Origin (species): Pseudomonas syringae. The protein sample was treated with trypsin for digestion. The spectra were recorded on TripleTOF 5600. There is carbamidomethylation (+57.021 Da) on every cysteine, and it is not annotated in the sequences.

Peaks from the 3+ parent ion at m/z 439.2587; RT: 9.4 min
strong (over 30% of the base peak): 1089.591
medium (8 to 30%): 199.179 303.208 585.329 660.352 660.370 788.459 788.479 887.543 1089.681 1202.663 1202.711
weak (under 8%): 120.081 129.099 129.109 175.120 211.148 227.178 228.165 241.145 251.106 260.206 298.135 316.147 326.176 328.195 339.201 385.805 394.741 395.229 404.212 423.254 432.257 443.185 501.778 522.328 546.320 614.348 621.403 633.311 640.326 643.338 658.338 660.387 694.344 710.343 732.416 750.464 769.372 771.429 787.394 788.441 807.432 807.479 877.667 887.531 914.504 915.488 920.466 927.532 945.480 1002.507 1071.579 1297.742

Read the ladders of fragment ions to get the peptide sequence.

With m/z 439.2587 and charge 3+, the precursor has a neutral mass of 1314.754 Da.

Series: y; read from: C-terminus; start: water plus a proton (19.018):
y1 175.120: +156.102 = R
y2 303.208: +128.088 = K
y3 432.257: +129.049 = E
y5 660.370: +228.113 = maybe D + L/I, or E + V, or M + P; order not shown
y6 788.459: +128.089 = K
y7 887.531: +99.072 = V
y9 1089.591: +202.060 = maybe A + M, or D + S; order not shown
y10 1202.663: +113.072 = L/I
Subtracting the last y ion from MH+: 113.10 = L/I

For the b series, read from the N-terminus and start from a proton (1.007):
b2 227.178: +226.171 = tentatively L/I + L/I
b ion 771.429: +544.251 = a gap that this step does not resolve

The complement of y 660.370 lies 115.03 from b 771.429: D
The complement of y 432.257 lies 113.08 from b 771.429: L/I

Together the steps give LL(202.060 Da)VKDLEKR, with each open stretch written as its mass. I and L are not distinguished.

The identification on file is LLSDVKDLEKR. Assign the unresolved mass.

The gap of 202.060 is SD, calculated 202.059.
Peptide mass: 1314.751 Da (calculated).

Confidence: secure, 99%
Peak assignments:
ion	m/z
y9+	1089.591
y5+	660.370
y10+	1202.663
a2+	199.179
y6+	788.459
y2+	303.208
y7+	887.531
y8++	501.778
y9-H2O+	1071.579
y6++	394.741
y5-NH3+	643.338
b2+	227.178
y1+	175.120
y3+	432.257
b7+	771.429